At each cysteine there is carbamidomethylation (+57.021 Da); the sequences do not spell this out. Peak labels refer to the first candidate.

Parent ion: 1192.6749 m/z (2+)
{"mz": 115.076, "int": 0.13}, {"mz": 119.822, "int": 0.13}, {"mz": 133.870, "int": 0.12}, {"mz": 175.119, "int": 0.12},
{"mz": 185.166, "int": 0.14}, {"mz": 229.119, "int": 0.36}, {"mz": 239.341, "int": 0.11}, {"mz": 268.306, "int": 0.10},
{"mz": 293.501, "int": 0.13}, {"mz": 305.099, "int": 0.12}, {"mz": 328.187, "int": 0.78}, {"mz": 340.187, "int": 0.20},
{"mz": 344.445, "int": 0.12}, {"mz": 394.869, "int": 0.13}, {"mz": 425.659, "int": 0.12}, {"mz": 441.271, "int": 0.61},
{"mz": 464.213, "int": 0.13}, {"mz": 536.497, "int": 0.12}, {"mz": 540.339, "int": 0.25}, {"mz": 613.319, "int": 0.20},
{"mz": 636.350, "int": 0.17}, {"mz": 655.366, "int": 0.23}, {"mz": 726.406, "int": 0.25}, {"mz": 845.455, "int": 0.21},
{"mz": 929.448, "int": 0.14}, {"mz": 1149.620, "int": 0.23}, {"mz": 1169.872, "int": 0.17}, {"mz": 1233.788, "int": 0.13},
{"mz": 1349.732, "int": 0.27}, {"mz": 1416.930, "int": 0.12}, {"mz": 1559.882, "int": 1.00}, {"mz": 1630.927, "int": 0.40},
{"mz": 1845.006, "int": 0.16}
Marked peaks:
ion	m/z
y1	175.119
y6	636.350
y11	1149.620
y13	1349.732
y15	1559.882
y16	1630.927
y18	1845.006
b2	229.119
b3	328.187
b4	441.271
b5	540.339
b6	655.366
Likeliest peptide: DIVLVDVAPLSLGIETLGGVFTR
Estimated confidence: 0.99
Modified residues: none
Molecular formula: C109H182N26O33
Theoretical neutral mass: 2383.3363 Da
Matched intensity: 60%
Cleavages seen: 11 of 22
Species: Dehalobacter restrictus
Stretches of unproven order: D1-I2, P9-L10, S11-L12, G13-L17, G18-T22

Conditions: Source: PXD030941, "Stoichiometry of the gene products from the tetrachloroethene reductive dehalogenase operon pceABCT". The sample material stems from Dehalobacter restrictus. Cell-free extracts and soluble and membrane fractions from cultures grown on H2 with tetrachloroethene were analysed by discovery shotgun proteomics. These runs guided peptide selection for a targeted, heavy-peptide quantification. Digestion protease: trypsin. Data were collected with HCD fragmentation on Orbitrap Exploris 480.